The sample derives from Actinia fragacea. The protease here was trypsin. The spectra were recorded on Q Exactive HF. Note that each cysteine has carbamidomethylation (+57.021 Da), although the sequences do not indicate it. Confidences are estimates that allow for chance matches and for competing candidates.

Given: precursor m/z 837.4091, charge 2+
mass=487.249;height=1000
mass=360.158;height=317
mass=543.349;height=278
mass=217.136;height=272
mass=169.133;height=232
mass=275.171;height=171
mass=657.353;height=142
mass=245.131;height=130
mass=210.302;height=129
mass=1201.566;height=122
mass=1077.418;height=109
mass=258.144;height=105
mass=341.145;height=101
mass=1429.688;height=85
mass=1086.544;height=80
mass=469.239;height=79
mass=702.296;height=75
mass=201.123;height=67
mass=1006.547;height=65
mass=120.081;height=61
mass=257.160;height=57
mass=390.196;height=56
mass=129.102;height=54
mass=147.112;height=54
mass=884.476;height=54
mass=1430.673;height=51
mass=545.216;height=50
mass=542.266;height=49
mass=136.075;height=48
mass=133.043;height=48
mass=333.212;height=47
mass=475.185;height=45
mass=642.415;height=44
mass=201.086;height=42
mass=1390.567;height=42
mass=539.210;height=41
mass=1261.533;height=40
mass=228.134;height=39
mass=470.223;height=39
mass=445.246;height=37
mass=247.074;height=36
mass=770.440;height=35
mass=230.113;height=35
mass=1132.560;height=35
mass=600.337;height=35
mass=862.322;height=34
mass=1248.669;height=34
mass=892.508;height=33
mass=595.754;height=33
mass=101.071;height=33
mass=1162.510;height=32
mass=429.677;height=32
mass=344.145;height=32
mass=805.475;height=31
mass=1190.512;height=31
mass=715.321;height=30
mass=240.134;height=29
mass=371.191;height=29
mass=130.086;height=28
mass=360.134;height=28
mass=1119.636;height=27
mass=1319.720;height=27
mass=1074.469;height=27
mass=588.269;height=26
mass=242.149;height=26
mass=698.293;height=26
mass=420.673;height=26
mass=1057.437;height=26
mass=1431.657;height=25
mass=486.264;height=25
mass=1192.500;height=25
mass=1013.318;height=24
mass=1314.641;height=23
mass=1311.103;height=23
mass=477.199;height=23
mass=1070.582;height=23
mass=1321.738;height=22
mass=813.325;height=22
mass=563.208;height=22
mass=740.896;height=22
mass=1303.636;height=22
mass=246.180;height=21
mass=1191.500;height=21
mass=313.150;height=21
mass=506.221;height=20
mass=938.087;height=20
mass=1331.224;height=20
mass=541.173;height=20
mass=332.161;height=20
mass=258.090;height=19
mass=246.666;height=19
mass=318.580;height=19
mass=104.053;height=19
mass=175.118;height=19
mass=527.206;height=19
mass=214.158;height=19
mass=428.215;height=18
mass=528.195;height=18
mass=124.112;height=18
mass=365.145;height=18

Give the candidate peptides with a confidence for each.
1. LMDIDSDNLGIPDQK, confident

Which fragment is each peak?
Imm-Q at 101.071, Imm-M at 104.053, y1-H2O at 129.102, y1-NH3 at 130.086, y1 at 147.112, a2 at 217.136, NL internal at 228.134, b2 at 245.131, MD internal at 247.074, y2-H2O at 257.160, y2-NH3 at 258.144, y2 at 275.171, a3 at 332.161, PDQ internal at 341.145, DID internal at 344.145, b3 at 360.158, y3 at 390.196, y4-H2O at 469.239, y4-NH3 at 470.223, MDID internal at 475.185, y4 at 487.249, b5 at 588.269, y5 at 600.337, y6 at 657.353, y7 at 770.440, y8 at 884.476, b10-NH3 at 1057.437, b10 at 1074.469, y10 at 1086.544, y11 at 1201.566, y12 at 1314.641, y13 at 1429.688

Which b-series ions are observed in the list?
b2, b3, b5 and b10.

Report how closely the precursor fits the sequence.
The calculated m/z equals 837.4062; accordingly, the error equals +3.5 ppm.

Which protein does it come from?
DNA sliding clamp PCNA (LOC116290834, A0A6P8HFP8, Actinia tenebrosa), residues 118 to 132.